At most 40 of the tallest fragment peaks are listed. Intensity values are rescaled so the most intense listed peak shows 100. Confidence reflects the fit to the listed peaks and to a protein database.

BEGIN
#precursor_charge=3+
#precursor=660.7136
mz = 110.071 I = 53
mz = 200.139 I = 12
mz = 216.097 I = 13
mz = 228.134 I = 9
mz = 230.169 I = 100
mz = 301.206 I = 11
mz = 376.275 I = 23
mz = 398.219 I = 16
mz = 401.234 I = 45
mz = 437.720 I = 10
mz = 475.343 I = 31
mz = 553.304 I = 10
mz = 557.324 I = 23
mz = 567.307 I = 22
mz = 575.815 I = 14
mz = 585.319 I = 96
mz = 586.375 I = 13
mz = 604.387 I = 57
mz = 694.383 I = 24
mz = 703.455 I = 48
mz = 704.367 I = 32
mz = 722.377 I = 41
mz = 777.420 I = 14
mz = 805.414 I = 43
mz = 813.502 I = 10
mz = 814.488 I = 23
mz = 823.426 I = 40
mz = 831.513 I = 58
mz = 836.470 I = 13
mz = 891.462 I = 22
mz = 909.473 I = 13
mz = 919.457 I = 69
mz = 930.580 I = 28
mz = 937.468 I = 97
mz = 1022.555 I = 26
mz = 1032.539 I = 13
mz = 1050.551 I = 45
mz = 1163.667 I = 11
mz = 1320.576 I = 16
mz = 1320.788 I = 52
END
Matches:
1. [TMT6plex]-GNPSHTNLVQVEK[TMT6plex]V, probability 0.99
Elemental formula: C81[13C]8H148N22[15N]2O26
Calculated mass: 1979.1206 Da
Precursor mass error: -0.8 ppm
Intensity explained: 84%
Backbone bonds with an ion: 10 of 13
Observed mass: 1979.119 Da
Residues the ladder does not order: G1-N2, P3-S4, K13-V14
Ion assignments: 230.169 whole tag; 937.468 b7; 585.319 b4; 919.457 b7-H2O; 831.513 y5; 604.387 y3; 110.071 imm(H); 703.455 y4; 1050.551 b8; 401.234 b2; 805.414 b6-H2O; 722.377 b5; 823.426 b6; 704.367 b5-H2O; 475.343 y2; 930.580 y6; 1022.555 a8; 694.383 a5; 814.488 y5-NH3; 557.324 a4; 567.307 b4-H2O; 216.097 int TN; 586.375 y3-H2O; 909.473 a7; 1032.539 b8-H2O; 200.139 int NL-CO; 813.502 y5-H2O; 228.134 int NL

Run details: Protease: trypsin. Acquired on Orbitrap Fusion Lumos.